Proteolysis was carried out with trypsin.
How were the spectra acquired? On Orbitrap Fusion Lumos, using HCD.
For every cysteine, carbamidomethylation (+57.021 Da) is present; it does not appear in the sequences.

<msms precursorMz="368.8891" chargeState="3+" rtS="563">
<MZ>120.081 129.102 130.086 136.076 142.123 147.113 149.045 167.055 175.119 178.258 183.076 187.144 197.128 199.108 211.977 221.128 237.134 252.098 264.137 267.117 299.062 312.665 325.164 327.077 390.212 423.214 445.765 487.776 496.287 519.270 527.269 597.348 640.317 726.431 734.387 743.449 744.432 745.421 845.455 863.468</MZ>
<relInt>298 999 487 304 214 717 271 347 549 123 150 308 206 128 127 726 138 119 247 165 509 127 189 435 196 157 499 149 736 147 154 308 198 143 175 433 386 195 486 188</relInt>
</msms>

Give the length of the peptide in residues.
Number of residues: 9.

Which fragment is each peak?
y_1-H2O 129.102, y_8(2+) 496.287, y_1 147.113, y_7(2+) 445.765, y_1-NH3 130.086, y_6 743.449, a_2 187.144, imm. F 120.081, b_2-H2O 197.128, y_8-NH3(2+) 487.776, internal-TFNR 519.270, y_6-NH3 726.431

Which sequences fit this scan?
ITFNRPTKK
Est. probability: 99%